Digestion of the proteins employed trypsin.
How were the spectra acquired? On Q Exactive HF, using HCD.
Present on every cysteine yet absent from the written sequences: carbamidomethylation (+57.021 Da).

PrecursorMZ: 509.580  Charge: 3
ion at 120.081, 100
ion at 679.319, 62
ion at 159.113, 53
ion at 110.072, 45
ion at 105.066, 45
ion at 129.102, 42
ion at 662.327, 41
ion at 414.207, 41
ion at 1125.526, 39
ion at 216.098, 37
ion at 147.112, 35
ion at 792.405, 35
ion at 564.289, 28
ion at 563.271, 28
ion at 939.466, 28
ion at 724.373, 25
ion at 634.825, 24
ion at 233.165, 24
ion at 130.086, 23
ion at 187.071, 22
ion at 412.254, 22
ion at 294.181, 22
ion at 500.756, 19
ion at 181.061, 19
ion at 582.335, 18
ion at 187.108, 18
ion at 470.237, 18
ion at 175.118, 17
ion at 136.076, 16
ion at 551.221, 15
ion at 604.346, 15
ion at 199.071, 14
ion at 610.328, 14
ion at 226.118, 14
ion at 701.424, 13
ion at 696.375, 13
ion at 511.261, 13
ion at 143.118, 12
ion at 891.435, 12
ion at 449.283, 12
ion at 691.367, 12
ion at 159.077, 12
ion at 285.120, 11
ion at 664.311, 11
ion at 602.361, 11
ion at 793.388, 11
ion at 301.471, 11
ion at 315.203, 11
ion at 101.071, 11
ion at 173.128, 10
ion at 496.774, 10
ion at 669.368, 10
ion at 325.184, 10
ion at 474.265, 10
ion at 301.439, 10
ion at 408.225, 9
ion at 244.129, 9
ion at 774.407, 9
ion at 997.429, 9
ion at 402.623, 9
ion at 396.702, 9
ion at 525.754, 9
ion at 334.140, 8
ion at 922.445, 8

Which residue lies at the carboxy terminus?
That is lysine (K).

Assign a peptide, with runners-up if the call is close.
SQSVGEFLDCTRK
How sure: 99%

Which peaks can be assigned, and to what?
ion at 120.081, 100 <F immonium>
ion at 679.319, 62 <y_5>
ion at 159.113, 53 <unassigned>
ion at 110.072, 45 <unassigned>
ion at 105.066, 45 <unassigned>
ion at 129.102, 42 <y_1-18>
ion at 662.327, 41 <unassigned>
ion at 414.207, 41 <unassigned>
ion at 1125.526, 39 <y_9>
ion at 216.098, 37 <b_2>
ion at 147.112, 35 <y_1>
ion at 792.405, 35 <y_6>
ion at 564.289, 28 <y_4>
ion at 563.271, 28 <y_9^2+>
ion at 939.466, 28 <y_7>
ion at 724.373, 25 <unassigned>
ion at 634.825, 24 <unassigned>
ion at 233.165, 24 <unassigned>
ion at 130.086, 23 <y_1-17>
ion at 187.071, 22 <unassigned>
ion at 412.254, 22 <unassigned>
ion at 294.181, 22 <unassigned>
ion at 500.756, 19 <unassigned>
ion at 181.061, 19 <unassigned>
ion at 582.335, 18 <unassigned>
ion at 187.108, 18 <unassigned>
ion at 470.237, 18 <y_7^2+>
ion at 175.118, 17 <unassigned>
ion at 136.076, 16 <unassigned>
ion at 551.221, 15 <unassigned>
ion at 604.346, 15 <unassigned>
ion at 199.071, 14 <b_2-17>
ion at 610.328, 14 <unassigned>
ion at 226.118, 14 <internal SVG-18>
ion at 701.424, 13 <unassigned>
ion at 696.375, 13 <unassigned>
ion at 511.261, 13 <unassigned>
ion at 143.118, 12 <unassigned>
ion at 891.435, 12 <unassigned>
ion at 449.283, 12 <unassigned>
ion at 691.367, 12 <unassigned>
ion at 159.077, 12 <unassigned>
ion at 285.120, 11 <b_3-18>
ion at 664.311, 11 <unassigned>
ion at 602.361, 11 <unassigned>
ion at 793.388, 11 <unassigned>
ion at 301.471, 11 <unassigned>
ion at 315.203, 11 <unassigned>
ion at 101.071, 11 <Q immonium>
ion at 173.128, 10 <unassigned>
ion at 496.774, 10 <unassigned>
ion at 669.368, 10 <unassigned>
ion at 325.184, 10 <unassigned>
ion at 474.265, 10 <unassigned>
ion at 301.439, 10 <unassigned>
ion at 408.225, 9 <unassigned>
ion at 244.129, 9 <internal SVG>
ion at 774.407, 9 <unassigned>
ion at 997.429, 9 <unassigned>
ion at 402.623, 9 <unassigned>
ion at 396.702, 9 <y_6^2+>
ion at 525.754, 9 <y_8-18^2+>
ion at 334.140, 8 <internal GEF>
ion at 922.445, 8 <y_7-17>

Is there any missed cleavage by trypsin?
1 left uncut: after R12.

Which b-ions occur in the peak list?
b2.

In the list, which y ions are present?
y1, y4, y5, y6, y7 and y9.